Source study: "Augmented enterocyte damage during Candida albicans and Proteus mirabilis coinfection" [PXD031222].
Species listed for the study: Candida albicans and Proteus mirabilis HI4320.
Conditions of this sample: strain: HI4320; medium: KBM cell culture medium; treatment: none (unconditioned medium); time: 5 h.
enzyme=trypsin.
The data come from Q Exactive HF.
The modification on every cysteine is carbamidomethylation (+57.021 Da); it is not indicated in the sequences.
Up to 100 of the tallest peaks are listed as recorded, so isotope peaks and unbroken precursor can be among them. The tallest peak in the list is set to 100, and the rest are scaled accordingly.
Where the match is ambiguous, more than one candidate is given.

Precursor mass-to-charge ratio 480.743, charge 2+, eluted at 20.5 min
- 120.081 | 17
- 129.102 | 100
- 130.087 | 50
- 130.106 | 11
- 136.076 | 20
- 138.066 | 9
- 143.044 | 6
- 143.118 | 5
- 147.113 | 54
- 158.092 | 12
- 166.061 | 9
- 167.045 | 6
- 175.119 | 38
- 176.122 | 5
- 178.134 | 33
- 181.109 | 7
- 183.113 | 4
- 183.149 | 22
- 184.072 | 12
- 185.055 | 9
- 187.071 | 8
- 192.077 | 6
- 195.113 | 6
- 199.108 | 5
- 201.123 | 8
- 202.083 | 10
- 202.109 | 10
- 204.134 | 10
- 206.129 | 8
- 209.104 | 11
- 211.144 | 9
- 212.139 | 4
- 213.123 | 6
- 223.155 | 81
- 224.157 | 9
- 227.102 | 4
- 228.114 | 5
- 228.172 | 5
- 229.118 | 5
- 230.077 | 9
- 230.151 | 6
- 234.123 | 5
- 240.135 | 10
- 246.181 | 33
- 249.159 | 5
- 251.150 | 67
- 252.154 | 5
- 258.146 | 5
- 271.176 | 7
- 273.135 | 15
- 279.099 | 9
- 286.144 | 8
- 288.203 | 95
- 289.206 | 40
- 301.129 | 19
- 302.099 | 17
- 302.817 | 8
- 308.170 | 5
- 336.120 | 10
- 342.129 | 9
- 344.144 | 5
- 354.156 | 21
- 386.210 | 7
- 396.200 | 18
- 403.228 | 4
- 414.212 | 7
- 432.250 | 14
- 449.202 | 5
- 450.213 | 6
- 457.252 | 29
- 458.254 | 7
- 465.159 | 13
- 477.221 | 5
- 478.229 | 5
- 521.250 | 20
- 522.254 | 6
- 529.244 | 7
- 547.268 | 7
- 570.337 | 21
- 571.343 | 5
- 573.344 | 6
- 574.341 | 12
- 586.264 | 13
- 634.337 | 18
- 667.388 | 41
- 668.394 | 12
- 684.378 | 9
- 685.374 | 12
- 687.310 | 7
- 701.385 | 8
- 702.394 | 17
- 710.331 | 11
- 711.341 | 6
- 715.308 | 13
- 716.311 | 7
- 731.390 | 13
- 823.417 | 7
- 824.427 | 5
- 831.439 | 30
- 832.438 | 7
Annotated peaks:
147.113 y1
246.181 y2
432.250 y4
547.268 y5
710.331 y6
823.417 y7
251.150 b2
414.212 b3
529.244 b4
586.264 b5
715.308 b6
129.102 y1-H2O
130.087 y1-NH3
228.172 y2-H2O
396.200 b3-H2O
223.155 a2
687.310 a6
302.099 int(DGE)
336.120 int(YDG)
449.202 int(LYDG)
465.159 int(YDGE)
136.076 Imm-Y
130.106 y1-H2O iso1
224.157 a2 iso1
252.154 b2 iso1
716.311 b6 iso1
824.427 y7 iso1
Candidates:
- HLYDGEVK | confident
Mods: none; Molecular formula: C43H65N11O14; Matched intensity: 40%; Measured neutral mass: 959.471 Da; Order not fixed by the main ion series: none
Apparently also in the isolation window: NDPLAM[Oxidation]QR (2+), giving y1 175.119, b2 230.077, y3 450.213, y4 521.250, y5 634.337, y6 731.390